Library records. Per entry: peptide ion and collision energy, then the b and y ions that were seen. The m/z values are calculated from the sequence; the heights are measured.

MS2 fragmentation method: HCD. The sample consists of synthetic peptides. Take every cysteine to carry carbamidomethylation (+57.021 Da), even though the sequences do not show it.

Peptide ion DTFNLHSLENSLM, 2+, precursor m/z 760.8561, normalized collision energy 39
m/z 150.058, intensity 100, id y1+
m/z 217.082, intensity 49, id b2+
m/z 263.142, intensity 47, id y2+
m/z 350.174, intensity 1, id y3+
m/z 364.150, intensity 9, id b3+
m/z 408.188, intensity 2, id b7++
m/z 478.193, intensity 36, id b4+
m/z 522.263, intensity 2, id y9++
m/z 529.251, intensity 3, id b9++
m/z 591.277, intensity 31, id b5+
m/z 629.789, intensity 3, id b11++
m/z 728.336, intensity 51, id b6+
m/z 815.368, intensity 45, id b7+
m/z 928.452, intensity 17, id b8+
m/z 930.435, intensity 1, id y8+
m/z 1043.519, intensity 2, id y9+
m/z 1057.495, intensity 37, id b9+
m/z 1171.538, intensity 14, id b10+
m/z 1258.570, intensity 6, id b11+

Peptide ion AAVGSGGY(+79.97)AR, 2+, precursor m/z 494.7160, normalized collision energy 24
m/z 143.081, intensity 14, id b2+
m/z 175.119, intensity 2, id y1+
m/z 242.150, intensity 19, id b3+
m/z 246.156, intensity 1, id y2+
m/z 299.171, intensity 8, id b4+
m/z 345.634, intensity 8, id y6++
m/z 374.145, intensity 4, id y7++
m/z 386.203, intensity 5, id b5+
m/z 423.679, intensity 56, id y8++
m/z 459.197, intensity 5, id y9++
m/z 489.186, intensity 2, id y3+
m/z 546.207, intensity 8, id y4+
m/z 603.229, intensity 32, id y5+
m/z 690.261, intensity 32, id y6+
m/z 747.282, intensity 100, id y7+
m/z 846.351, intensity 12, id y8+

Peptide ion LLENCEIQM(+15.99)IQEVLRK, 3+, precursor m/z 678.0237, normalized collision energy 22
m/z 227.175, intensity 28, id b2+
m/z 356.218, intensity 6, id b3+
m/z 470.261, intensity 3, id b4+
m/z 580.826, intensity 4, id y9++
m/z 637.368, intensity 3, id y10++
m/z 701.890, intensity 6, id y11++
m/z 772.468, intensity 2, id y6+
m/z 781.905, intensity 10, id y12++
m/z 838.927, intensity 29, id y13++
m/z 872.418, intensity 2, id b7+
m/z 903.448, intensity 100, id y14++
m/z 959.990, intensity 14, id y15++

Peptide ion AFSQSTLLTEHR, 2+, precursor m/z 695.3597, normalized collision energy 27
m/z 175.119, intensity 12, id y1+
m/z 219.113, intensity 38, id b2+
m/z 306.145, intensity 11, id b3+
m/z 312.178, intensity 22, id y2+
m/z 434.203, intensity 8, id b4+
m/z 441.220, intensity 18, id y3+
m/z 478.762, intensity 10, id y8++
m/z 521.235, intensity 8, id b5+
m/z 542.268, intensity 54, id y4+
m/z 542.791, intensity 15, id y9++
m/z 586.307, intensity 85, id y10++
m/z 622.283, intensity 2, id b6+
m/z 655.352, intensity 57, id y5+
m/z 659.841, intensity 20, id y11++
m/z 735.367, intensity 3, id b7+
m/z 768.436, intensity 33, id y6+
m/z 869.484, intensity 52, id y7+
m/z 956.516, intensity 100, id y8+
m/z 1084.575, intensity 17, id y9+
m/z 1171.607, intensity 50, id y10+
m/z 1215.600, intensity 3, id b11+

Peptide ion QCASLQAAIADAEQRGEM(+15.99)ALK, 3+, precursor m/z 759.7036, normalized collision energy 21
m/z 289.096, intensity 17, id b2+
m/z 667.822, intensity 22, id y12++
m/z 724.364, intensity 22, id y13++
m/z 759.883, intensity 100, id y14++
m/z 795.401, intensity 61, id y15++
m/z 859.431, intensity 83, id y16++
m/z 915.973, intensity 28, id y17++
m/z 959.489, intensity 33, id y18++
m/z 995.007, intensity 39, id y19++